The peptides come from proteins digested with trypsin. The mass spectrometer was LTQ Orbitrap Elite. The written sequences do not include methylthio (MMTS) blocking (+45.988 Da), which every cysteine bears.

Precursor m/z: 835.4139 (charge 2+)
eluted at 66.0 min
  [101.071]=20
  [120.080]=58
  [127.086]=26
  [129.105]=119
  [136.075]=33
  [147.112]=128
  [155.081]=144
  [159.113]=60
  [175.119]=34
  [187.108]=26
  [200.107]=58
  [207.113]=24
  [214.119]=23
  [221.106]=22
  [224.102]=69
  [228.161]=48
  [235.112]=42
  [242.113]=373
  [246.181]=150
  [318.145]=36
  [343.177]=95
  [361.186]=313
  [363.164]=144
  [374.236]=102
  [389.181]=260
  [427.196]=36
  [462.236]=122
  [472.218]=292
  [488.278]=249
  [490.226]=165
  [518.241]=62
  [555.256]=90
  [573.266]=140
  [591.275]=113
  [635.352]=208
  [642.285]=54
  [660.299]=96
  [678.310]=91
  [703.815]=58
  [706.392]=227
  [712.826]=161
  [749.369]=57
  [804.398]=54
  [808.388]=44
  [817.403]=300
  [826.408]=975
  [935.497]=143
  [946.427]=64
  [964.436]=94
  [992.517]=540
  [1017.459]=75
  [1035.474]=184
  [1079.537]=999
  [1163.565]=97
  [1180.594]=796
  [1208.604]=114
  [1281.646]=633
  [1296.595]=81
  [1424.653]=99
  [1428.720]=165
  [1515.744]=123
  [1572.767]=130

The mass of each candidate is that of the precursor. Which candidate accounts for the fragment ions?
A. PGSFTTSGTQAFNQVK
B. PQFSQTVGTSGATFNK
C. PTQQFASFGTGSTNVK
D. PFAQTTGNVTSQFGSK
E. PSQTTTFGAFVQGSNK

A. Tally of matched b and y ions: 24 for A, 2 for B, 5 for C, 2 for D and 2 for E.

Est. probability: 99%
Assignments:
101.071 immonium Q
120.080 immonium F
127.086 a2
147.112 y1
155.081 b2
214.119 a3
224.102 b3-H2O
242.113 b3
246.181 y2
361.186 a4
374.236 y3
389.181 b4
462.236 a5
472.218 b5-H2O
488.278 y4
490.226 b5
573.266 b6-H2O
591.275 b6
635.352 y5
660.299 b7-H2O
678.310 b7
706.392 y6
749.369 y14-H2O^2
826.408 prec-H2O^2
935.497 y8
946.427 b10-H2O
964.436 b10
992.517 y9
1017.459 b11-H2O
1035.474 b11
1079.537 y10
1163.565 y11-NH3
1180.594 y11
1281.646 y12
1296.595 b13
1424.653 b14
1428.720 y13
1515.744 y14
1572.767 y15